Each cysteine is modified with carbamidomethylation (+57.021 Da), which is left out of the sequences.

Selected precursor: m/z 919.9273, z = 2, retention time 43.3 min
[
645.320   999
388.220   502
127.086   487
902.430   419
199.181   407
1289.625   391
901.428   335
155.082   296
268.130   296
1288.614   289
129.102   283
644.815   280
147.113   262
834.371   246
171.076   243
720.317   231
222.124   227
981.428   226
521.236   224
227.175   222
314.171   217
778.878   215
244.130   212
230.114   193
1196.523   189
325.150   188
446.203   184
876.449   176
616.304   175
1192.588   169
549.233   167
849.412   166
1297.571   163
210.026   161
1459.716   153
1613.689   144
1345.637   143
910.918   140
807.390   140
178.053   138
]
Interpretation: ILADETSQFNGGSDQEK - 90%
Elemental formula: C76H119N21O32; Precursor error: +3.8 ppm; Bonds covered: 6 of 16; Measured neutral mass: 1837.840 Da
Explained peaks: 129.102 = y1-18, 147.113 = y1, 199.181 = a2, 227.175 = b2, 720.317 = y7, 910.918 = precursor-18^2+, 981.428 = y9, 1196.523 = y11, 1297.571 = y12

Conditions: Sample origin: Sporothrix sp. Protease used: trypsin. Acquisition details: instrument Orbitrap Exploris 480, fragmentation HCD.